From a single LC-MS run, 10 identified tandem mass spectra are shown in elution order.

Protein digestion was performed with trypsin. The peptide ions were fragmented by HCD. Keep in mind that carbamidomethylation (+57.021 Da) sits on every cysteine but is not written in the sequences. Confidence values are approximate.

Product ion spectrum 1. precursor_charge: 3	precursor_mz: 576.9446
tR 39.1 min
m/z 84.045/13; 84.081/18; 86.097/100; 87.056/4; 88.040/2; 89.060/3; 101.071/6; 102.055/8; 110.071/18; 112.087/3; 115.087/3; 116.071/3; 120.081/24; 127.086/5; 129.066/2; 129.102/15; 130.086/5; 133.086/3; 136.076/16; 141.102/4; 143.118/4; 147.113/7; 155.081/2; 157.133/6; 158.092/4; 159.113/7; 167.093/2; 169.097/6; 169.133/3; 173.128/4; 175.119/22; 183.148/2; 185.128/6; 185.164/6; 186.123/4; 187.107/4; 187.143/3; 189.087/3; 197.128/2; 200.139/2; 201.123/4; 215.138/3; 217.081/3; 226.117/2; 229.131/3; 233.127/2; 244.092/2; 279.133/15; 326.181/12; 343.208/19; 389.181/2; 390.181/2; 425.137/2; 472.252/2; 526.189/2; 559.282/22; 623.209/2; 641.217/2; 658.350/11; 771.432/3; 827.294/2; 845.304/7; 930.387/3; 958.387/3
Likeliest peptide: SEGHDDFGLLVSEPAR
P(correct): 99%
Assignments: imm(L/I) at 86.10 | imm(F) at 120.08 | y5 at 559.28 | y1 at 175.12 | y3 at 343.21 | imm(H) at 110.07 | imm(E-H2O) at 84.05 | y3-NH3 at 326.18 | y6 at 658.35 | imm(E) at 102.06 | b8 at 845.30 | internal-VS-CO at 159.11 | internal-PA at 169.10 | y1-NH3 at 158.09 | internal-PA-CO at 141.10 | internal-VS at 187.11 | b9 at 958.39 | y2-NH3 at 229.13 | a2 at 189.09 | y7 at 771.43 | imm(R-NH3) at 112.09 | b2 at 217.08 | a9 at 930.39 | b8-H2O at 827.29 | b5 at 526.19 | b6 at 641.22 | y4 at 472.25 | b6-H2O at 623.21 | imm(D) at 88.04 | internal-GHDD at 425.14

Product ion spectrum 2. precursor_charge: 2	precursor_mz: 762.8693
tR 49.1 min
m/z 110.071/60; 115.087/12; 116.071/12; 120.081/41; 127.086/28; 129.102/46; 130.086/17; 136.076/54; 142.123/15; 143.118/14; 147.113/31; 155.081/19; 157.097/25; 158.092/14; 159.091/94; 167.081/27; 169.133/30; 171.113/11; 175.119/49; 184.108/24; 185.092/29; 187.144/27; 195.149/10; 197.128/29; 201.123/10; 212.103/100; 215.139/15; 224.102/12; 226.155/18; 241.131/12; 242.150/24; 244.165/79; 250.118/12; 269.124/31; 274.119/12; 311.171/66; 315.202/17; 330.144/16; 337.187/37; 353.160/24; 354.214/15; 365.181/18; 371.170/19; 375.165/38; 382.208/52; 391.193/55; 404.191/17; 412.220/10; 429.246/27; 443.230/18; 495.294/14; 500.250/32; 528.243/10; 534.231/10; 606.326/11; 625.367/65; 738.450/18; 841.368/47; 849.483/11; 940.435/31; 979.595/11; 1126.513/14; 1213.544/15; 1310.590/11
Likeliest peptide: ITPSWVSFTDSER
P(correct): 99%
Assignments: imm(W) at 159.09 | y3 at 391.19 | y1 at 175.12 | y7 at 841.37 | imm(F) at 120.08 | y8 at 940.44 | b2-H2O at 197.13 | a2 at 187.14 | internal-PSW-H2O at 353.16 | internal-PSW at 371.17 | y10 at 1213.54 | b2 at 215.14 | y1-NH3 at 158.09 | y9 at 1126.51 | y11 at 1310.59
Probably mixed in: LGPNYLQLPVNAPK, 2+, precursor 762.43. Ions: y1 at 147.11 | b2 at 171.11 | y2 at 244.17 | y3 at 315.20 | b4 at 382.21 | y4 at 429.25 | y6 at 625.37 | y7 at 738.45 | y9 at 979.60

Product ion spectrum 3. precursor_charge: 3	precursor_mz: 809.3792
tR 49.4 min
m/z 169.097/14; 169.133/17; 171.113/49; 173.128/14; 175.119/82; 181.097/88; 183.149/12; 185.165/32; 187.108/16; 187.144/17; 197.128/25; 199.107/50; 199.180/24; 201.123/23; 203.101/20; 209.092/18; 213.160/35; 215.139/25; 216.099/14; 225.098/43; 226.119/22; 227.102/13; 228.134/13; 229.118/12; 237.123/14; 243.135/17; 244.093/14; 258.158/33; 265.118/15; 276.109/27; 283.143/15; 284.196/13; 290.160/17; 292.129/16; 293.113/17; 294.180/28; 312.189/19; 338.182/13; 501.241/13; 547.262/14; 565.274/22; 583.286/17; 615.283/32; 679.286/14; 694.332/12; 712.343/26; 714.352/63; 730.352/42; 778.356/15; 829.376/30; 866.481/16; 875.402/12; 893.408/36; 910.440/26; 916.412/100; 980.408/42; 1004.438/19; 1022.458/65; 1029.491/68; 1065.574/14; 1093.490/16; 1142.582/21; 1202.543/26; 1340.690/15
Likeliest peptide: HSLGSTFYEPTIISDVNNEM[Oxidation]R
P(correct): 99%
Assignments: y8-CH4SO at 916.41 | y1 at 175.12 | y9-CH4SO at 1029.49 | b9 at 1022.46 | y6-CH4SO at 714.35 | b2 at 225.10 | b7 at 730.35 | y8 at 980.41 | b8 at 893.41 | y2-CH4SO at 258.16 | y5-CH4SO at 615.28 | y7-CH4SO at 829.38 | internal-PTI-H2O at 294.18 | b7-H2O at 712.34 | b11-H2O at 1202.54 | b6-H2O at 565.27 | y10-CH4SO at 1142.58 | internal-PTI at 312.19 | b9-H2O at 1004.44 | b6 at 583.29 | y9 at 1093.49 | b6-H2O++ at 283.14 | y6 at 778.36 | y5 at 679.29 | y4-CH4SO at 501.24 | b3 at 338.18 | y12-NH3++ at 694.33 | b8-H2O at 875.40

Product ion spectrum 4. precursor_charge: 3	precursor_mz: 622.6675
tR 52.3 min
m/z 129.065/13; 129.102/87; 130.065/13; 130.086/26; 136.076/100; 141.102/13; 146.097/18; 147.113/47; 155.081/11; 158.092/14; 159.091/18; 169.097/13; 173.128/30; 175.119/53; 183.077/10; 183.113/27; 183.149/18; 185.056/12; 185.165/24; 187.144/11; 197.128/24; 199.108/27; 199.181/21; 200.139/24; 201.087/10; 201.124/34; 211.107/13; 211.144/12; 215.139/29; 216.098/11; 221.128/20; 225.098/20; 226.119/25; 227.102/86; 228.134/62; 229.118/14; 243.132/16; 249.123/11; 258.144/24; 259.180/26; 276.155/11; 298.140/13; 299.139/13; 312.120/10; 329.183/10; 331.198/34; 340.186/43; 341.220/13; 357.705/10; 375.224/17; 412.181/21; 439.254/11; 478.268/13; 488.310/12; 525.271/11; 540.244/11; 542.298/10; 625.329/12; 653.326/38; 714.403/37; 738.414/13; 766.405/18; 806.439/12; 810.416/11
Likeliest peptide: LPQGEQLLDSAPEIVEK
P(correct): 99%
Assignments: y1-H2O at 129.10 | y1 at 147.11 | b6 at 653.33 | y6 at 714.40 | y1-NH3 at 130.09 | y2-H2O at 258.14 | a2 at 183.15 | b7 at 766.41 | y3 at 375.22 | a7 at 738.41 | b2 at 211.14 | y4 at 488.31 | a6 at 625.33 | y2 at 276.16 | b5 at 525.27 | y6++ at 357.71

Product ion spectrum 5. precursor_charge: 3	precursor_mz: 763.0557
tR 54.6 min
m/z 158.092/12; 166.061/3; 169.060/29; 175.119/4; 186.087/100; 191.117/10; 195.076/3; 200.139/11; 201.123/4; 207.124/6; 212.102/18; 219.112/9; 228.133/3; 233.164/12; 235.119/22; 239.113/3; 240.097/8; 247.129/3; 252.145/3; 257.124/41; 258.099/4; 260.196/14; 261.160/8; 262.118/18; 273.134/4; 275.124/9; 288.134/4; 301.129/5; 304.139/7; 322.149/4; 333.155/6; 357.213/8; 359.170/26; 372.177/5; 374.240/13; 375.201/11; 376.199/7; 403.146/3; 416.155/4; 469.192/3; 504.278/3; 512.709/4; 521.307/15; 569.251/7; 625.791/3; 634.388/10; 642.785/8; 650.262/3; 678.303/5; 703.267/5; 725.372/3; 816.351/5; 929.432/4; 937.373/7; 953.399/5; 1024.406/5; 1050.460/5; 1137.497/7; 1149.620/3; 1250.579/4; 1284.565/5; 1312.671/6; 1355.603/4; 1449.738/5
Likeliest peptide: ANAFLSPHHYDSEAILFNIK
P(correct): 90%
Assignments: b2 at 186.09 | b3 at 257.12 | b2-NH3 at 169.06 | internal-PH at 235.12 | internal-FN at 262.12 | y4 at 521.31 | y2 at 260.20 | y3 at 374.24 | a2 at 158.09 | internal-LFN at 375.20 | internal-NI-CO at 200.14 | internal-AF-CO at 191.12 | y5 at 634.39 | internal-HH at 275.12 | internal-AF at 219.11 | y4++ at 261.16 | y3-NH3 at 357.21 | b3-NH3 at 240.10 | internal-SPH-H2O at 304.14 | y11 at 1312.67 | internal-PH-CO at 207.12 | internal-NAF at 333.16 | internal-PHH at 372.18 | internal-HY at 301.13 | y12 at 1449.74 | internal-HY-CO at 273.13 | internal-SPH at 322.15 | internal-HYD at 416.16 | internal-LS at 201.12 | y12++ at 725.37 | y10 at 1149.62 | internal-HH-CO at 247.13 | internal-NI at 228.13 | internal-DSEA at 403.15 | y4-NH3 at 504.28 | b3-H2O at 239.11

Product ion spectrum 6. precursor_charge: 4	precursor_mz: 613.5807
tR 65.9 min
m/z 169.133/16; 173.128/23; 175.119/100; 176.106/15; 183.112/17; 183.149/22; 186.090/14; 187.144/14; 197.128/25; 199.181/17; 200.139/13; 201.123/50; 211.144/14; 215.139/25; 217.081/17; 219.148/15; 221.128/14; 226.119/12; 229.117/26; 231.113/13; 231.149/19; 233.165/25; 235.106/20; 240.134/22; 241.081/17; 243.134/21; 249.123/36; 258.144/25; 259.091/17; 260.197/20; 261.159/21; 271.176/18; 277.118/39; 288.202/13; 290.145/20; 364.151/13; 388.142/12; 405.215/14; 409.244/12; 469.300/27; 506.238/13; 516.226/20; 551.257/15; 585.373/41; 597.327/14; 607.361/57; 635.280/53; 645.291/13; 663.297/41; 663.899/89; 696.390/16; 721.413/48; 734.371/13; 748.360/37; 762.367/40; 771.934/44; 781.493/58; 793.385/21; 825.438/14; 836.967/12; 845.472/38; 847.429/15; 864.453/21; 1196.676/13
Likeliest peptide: KEEEFVFTDIFERPVPSLLR
P(correct): 99%
Assignments: y1 at 175.12 | y11++ at 663.90 | y7 at 781.49 | y10++ at 607.36 | internal-SL at 201.12 | y12++ at 721.41 | y13++ at 771.93 | y5 at 585.37 | b5 at 663.30 | b6 at 762.37 | internal-EF at 277.12 | y14++ at 845.47 | internal-FT at 249.12 | y8++ at 469.30 | internal-DI at 229.12 | internal-PV at 197.13 | b2 at 258.14 | internal-IF-CO at 233.17 | internal-SL-CO at 173.13 | b2-H2O at 240.13 | internal-IF at 261.16 | b4 at 516.23 | y2-NH3 at 271.18 | internal-EE-H2O at 241.08 | internal-EE at 259.09 | internal-TD at 217.08 | internal-SL-H2O at 183.11 | internal-PV-CO at 169.13 | internal-FT-CO at 221.13 | internal-FTD at 364.15 | a6 at 734.37 | y10-NH3 at 1196.68 | b5-H2O at 645.29 | y2 at 288.20 | internal-FT-H2O at 231.11 | y14-NH3++ at 836.97

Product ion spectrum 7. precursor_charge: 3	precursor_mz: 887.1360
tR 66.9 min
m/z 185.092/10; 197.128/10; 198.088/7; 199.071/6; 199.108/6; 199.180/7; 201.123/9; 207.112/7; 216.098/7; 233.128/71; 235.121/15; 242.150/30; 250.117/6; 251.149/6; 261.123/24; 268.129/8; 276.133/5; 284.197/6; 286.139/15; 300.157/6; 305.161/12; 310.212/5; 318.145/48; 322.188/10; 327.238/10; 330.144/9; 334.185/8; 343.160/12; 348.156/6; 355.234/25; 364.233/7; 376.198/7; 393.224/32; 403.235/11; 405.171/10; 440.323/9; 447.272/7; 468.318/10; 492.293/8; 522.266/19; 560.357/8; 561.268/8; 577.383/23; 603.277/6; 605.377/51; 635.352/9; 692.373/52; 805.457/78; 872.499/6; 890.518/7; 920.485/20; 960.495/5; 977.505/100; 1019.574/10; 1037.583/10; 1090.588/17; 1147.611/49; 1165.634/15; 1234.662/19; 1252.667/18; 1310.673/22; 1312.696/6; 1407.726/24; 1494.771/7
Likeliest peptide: AGILLHPTSFQSPYGIGDLGIEAFR
P(correct): 99%
Assignments: y9 at 977.51 | y7 at 805.46 | internal-PY-CO at 233.13 | y6 at 692.37 | b6 at 605.38 | y11 at 1147.61 | internal-PYG at 318.15 | y3 at 393.22 | b3 at 242.15 | b4 at 355.23 | internal-PY at 261.12 | y13 at 1407.73 | a6 at 577.38 | y12 at 1310.67 | y8 at 920.49 | b12-H2O at 1234.66 | y4 at 522.27 | b12 at 1252.67 | y10 at 1090.59 | internal-HP at 235.12 | internal-PTS at 286.14 | b11 at 1165.63 | y2-NH3 at 305.16 | internal-GIGD at 343.16 | y7++ at 403.24 | y2 at 322.19 | a4 at 327.24 | internal-SP at 185.09 | b10 at 1037.58 | b5 at 468.32 | b10-H2O at 1019.57 | internal-SPY-H2O at 330.14 | y5 at 635.35 | a5 at 440.32 | internal-PTS-H2O at 268.13 | internal-PTSFQ at 561.27 | b9 at 890.52 | internal-LLH at 364.23 | internal-QS at 216.10 | internal-QS-H2O at 198.09 | y3-NH3 at 376.20 | y14 at 1494.77 | internal-LH at 251.15 | internal-GIE at 300.16 | internal-SPY at 348.16 | internal-GIL at 284.20 | b9-H2O at 872.50 | internal-PYGIGD at 603.28 | internal-PT at 199.11 | internal-FQ at 276.13

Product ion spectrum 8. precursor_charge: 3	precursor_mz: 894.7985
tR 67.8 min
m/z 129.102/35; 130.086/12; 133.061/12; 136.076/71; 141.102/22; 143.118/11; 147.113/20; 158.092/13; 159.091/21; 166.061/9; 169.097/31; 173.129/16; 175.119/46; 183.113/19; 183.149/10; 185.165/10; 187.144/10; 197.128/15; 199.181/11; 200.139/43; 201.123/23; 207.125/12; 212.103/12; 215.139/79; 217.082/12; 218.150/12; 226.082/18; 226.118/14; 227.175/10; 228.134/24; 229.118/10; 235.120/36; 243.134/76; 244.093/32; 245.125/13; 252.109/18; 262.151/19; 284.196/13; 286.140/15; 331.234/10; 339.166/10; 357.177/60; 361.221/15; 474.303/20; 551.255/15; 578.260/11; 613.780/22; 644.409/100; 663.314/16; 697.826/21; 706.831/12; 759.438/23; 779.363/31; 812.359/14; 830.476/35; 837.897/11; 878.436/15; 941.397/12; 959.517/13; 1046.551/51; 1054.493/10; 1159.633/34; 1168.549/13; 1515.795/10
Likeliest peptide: IENIEGLNHFNEILSEADGIIVSR
P(correct): 99%
Assignments: y6 at 644.41 | a2 at 215.14 | b2 at 243.13 | b3 at 357.18 | y10 at 1046.55 | y1 at 175.12 | internal-NI-CO at 200.14 | y8 at 830.48 | y11 at 1159.63 | internal-EN at 244.09 | internal-NI at 228.13 | y7 at 759.44 | internal-LS at 201.12 | y4 at 474.30 | y2 at 262.15 | internal-LS-H2O at 183.11 | internal-NH at 252.11 | internal-EN-H2O at 226.08 | internal-LS-CO at 173.13 | y3 at 361.22 | internal-DGI at 286.14 | y2-NH3 at 245.13 | internal-GII at 284.20 | y9 at 959.52 | y1-NH3 at 158.09 | internal-SE at 217.08 | internal-IL-CO at 199.18 | y14 at 1515.80 | internal-IL at 227.18 | b3-H2O at 339.17

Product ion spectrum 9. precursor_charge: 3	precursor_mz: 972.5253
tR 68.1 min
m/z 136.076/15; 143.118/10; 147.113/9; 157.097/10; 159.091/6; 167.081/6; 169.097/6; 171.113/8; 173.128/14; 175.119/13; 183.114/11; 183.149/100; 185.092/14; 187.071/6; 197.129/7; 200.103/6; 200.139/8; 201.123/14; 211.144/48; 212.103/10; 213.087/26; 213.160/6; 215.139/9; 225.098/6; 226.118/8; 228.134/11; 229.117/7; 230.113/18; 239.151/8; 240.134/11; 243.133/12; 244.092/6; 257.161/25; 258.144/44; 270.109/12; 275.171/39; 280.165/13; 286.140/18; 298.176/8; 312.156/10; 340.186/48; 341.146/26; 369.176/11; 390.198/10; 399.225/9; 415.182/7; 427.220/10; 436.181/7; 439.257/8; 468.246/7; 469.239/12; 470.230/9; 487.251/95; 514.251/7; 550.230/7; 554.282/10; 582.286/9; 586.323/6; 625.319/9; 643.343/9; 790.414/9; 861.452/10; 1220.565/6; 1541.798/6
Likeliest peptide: ISPIEVDAVLLSHPDVAQAVAFGVPDQK
P(correct): 90%
Assignments: y4 at 487.25 | internal-PIE at 340.19 | y2-NH3 at 258.14 | y2 at 275.17 | internal-PDQ at 341.15 | y2-H2O at 257.16 | internal-VDA at 286.14 | a2 at 173.13 | b2 at 201.12 | b3-H2O at 280.17 | y4-H2O at 469.24 | b2-H2O at 183.11 | internal-GVPD at 369.18 | internal-SPIE at 427.22 | internal-PIEVD at 554.28 | y3 at 390.20 | y8 at 861.45 | internal-PDV at 312.16 | y7 at 790.41 | y1 at 147.11 | internal-PDVAQA at 582.29 | internal-DAVL at 399.23 | y4-NH3 at 470.23 | internal-PIEVDA at 625.32 | y6 at 643.34 | internal-PIEV at 439.26 | b3 at 298.18 | internal-EVDA at 415.18 | y15 at 1541.80 | y5 at 586.32

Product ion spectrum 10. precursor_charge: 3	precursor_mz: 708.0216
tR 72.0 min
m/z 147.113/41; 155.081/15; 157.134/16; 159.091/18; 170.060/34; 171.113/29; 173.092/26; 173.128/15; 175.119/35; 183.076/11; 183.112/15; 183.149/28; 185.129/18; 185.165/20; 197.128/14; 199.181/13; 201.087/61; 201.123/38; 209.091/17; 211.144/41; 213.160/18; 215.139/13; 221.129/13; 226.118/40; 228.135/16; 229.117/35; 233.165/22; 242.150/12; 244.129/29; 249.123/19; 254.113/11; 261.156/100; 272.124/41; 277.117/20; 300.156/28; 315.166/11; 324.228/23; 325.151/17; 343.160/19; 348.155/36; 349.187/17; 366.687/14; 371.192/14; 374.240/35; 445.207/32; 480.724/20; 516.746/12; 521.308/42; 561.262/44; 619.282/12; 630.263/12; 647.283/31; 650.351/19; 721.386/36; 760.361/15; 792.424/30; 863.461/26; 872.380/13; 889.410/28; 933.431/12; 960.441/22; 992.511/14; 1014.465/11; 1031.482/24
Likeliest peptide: LSNQM[Oxidation]GLEAAVEAAAEFLNK
P(correct): 99%
Assignments: y2 at 261.16 | y4 at 521.31 | y1 at 147.11 | internal-EAA at 272.12 | b2 at 201.12 | y6 at 721.39 | internal-AEF at 348.16 | y3 at 374.24 | b6 at 647.28 | y7 at 792.42 | y2-NH3 at 244.13 | internal-GLE at 300.16 | b8 at 889.41 | y8 at 863.46 | b10 at 1031.48 | b9 at 960.44 | internal-EAAA at 343.16 | y5 at 650.35 | b7 at 760.36 | b2-H2O at 183.11 | a2 at 173.13 | y9 at 992.51 | internal-GLEA at 371.19 | b8-NH3 at 872.38 | internal-AAV at 242.15 | a6 at 619.28 | internal-EAA-H2O at 254.11 | b3 at 315.17 | b10-NH3 at 1014.47